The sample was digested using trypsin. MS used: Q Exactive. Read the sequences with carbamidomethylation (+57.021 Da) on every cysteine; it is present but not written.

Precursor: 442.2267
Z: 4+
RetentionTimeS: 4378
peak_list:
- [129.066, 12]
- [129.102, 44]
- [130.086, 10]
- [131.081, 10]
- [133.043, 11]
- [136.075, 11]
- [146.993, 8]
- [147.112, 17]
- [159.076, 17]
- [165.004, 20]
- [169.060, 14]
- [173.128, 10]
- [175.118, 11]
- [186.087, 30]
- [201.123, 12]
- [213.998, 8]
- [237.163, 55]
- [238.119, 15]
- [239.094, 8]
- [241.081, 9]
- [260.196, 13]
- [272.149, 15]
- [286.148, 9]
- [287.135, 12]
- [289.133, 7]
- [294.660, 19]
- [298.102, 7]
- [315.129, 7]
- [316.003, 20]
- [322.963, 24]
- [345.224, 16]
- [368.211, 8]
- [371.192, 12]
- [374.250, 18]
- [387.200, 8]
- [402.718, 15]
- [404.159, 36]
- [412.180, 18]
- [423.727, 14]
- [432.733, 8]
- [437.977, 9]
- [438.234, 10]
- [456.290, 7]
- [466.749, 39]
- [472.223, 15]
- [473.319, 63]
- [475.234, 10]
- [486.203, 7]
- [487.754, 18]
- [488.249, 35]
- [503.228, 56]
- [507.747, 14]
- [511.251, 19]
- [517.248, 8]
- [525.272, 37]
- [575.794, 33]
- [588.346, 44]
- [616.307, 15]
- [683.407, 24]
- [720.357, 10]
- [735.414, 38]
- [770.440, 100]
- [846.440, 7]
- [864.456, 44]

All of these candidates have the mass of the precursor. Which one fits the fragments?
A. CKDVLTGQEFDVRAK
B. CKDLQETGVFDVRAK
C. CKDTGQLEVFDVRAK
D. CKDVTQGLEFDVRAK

CKDVLTGQEFDVRAK, labeled A. Totals of matched b and y ions: 15 for A, 10 for B, 9 for C and 12 for D.

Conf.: 99%
Peak identities: y4 at 473.319, b4 at 503.228, y4^2+ at 237.163, y7 at 864.456, y1-H2O at 129.102, y5 at 588.346, y6 at 735.414, y9^2+ at 525.272, b3 at 404.159, y8-NH3^2+ at 488.249, y10^2+ at 575.794, int(GQ) at 186.087, y3 at 374.250, y8-H2O^2+ at 487.754, y1 at 147.112, int(TG) at 159.076, b5 at 616.307, y7-H2O^2+ at 423.727, y2-NH3 at 201.123, int(TGQ) at 287.135, a1 at 133.043, int(TG-CO) at 131.081, y1-NH3 at 130.086, a4 at 475.234, y7^2+ at 432.733, y6^2+ at 368.211, b4-NH3 at 486.203, b2 at 289.133, y4-NH3 at 456.290, int(GQE) at 315.129, y7-H2O at 846.440